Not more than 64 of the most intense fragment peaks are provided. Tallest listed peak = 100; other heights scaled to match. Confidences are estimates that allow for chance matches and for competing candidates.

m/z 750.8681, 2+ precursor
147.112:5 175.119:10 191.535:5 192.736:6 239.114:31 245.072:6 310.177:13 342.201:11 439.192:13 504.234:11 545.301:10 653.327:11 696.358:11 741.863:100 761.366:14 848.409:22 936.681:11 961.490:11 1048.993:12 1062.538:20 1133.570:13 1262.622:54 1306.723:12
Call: HTEATLSTDEQIR (confidence 99%)
Theoretical neutral mass: 1499.7216 Da | Mass error: +0.0 ppm | Intensity explained: 75% | Backbone bonds with an ion: 8 of 12 | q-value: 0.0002 | Neutral mass: 1499.722 Da
Fragment assignments: 175.119 (y1), 545.301 (y4), 761.366 (y6), 848.409 (y7), 961.490 (y8), 1062.538 (y9), 1133.570 (y10), 1262.622 (y11), 239.114 (b2), 439.192 (b4), 653.327 (b6), 741.863 (p-18^2)

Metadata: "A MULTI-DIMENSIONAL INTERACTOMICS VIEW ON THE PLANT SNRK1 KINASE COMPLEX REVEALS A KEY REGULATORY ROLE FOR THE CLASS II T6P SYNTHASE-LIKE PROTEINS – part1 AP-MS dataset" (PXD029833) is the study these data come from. Organism: Arabidopsis thaliana. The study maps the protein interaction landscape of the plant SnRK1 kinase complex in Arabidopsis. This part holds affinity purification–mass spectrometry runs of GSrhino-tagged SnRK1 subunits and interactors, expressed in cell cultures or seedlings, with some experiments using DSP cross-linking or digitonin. Proteolysis: trypsin.